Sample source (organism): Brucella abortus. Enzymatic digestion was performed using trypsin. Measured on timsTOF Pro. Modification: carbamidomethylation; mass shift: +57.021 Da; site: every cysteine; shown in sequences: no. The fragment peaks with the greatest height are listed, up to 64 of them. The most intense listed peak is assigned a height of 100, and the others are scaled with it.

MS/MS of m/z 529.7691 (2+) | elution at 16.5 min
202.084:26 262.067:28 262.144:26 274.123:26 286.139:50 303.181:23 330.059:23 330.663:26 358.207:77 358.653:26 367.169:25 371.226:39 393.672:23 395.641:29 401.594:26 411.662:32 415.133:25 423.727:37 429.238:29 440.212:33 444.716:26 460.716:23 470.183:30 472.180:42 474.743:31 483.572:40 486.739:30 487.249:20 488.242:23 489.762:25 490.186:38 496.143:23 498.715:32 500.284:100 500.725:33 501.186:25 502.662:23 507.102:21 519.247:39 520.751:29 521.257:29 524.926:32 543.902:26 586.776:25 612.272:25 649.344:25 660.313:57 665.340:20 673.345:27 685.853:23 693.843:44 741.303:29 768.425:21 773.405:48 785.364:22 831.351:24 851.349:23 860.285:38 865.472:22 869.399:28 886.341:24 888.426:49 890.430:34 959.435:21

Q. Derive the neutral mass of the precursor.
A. Evaluating 2 × (m/z − 1.00728) gives 1057.524 Da.

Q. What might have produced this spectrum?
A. VADLCAAPGGK
Conf.: 99%
Lower-ranked matches: none

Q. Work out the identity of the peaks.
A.
- b3, 286.139
- y7^2, 330.663
- y4, 358.207
- y5, 429.238
- y9^2, 444.716
- y6, 500.284
- parent-17^2, 521.257
- b6-18, 612.272
- y7, 660.313
- y8, 773.405
- y9, 888.426

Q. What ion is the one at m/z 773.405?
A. For m/z 773.405, the assignment is y8: the last 8 residues (LCAAPGGK), charge 1+.

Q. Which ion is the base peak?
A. m/z 500.284: y6, the last 6 residues (AAPGGK), charge 1+.

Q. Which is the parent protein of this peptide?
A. Sun, sun protein (sun, Q57B73), residues 270 to 280.